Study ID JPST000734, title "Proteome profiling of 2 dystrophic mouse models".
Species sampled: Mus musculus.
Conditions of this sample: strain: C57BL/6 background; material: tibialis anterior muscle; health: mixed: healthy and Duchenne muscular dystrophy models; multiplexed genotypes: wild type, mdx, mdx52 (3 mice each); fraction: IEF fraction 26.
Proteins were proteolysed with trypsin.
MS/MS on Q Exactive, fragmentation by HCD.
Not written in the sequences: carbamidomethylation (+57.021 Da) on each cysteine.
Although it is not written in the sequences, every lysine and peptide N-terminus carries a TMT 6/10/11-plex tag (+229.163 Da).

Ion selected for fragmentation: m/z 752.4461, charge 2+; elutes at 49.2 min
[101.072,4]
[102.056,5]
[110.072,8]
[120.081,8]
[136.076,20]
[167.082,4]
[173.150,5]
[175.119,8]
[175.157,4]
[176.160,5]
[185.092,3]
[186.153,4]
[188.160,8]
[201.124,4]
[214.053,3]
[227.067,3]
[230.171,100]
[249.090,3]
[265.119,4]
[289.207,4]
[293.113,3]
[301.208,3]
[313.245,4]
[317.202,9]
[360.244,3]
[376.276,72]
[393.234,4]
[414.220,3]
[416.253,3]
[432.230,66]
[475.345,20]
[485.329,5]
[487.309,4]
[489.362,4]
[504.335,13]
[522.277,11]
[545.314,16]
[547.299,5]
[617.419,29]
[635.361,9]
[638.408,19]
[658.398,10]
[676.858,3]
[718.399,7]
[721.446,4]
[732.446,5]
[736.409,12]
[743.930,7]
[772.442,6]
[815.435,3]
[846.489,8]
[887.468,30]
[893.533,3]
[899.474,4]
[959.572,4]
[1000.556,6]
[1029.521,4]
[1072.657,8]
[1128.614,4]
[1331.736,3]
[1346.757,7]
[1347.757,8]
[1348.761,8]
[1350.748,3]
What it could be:
- SDLLNDLQK | secure
Molecular formula: C60[13C]8H116N14[15N]2O21 | Error: +4.4 ppm | Matched intensity: 61% | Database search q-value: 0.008 | From protein: ATP-dependent 6-phosphofructokinase, muscle type (Pfkm, P47857) | Cleavage: one end was not made by the enzyme
Annotation: {"101.072": "imm(Q)", "230.171": "whole tag", "289.207": "a1", "317.202": "b1", "376.276": "y1", "414.220": "b2-H2O", "432.230": "b2", "487.309": "y2-NH3", "504.335": "y2", "545.314": "b3", "617.419": "y3", "658.398": "b4", "732.446": "y4", "743.930": "p-NH3++", "772.442": "b5", "846.489": "y5", "887.468": "b6", "959.572": "y6", "1000.556": "b7", "1072.657": "y7", "1128.614": "b8"}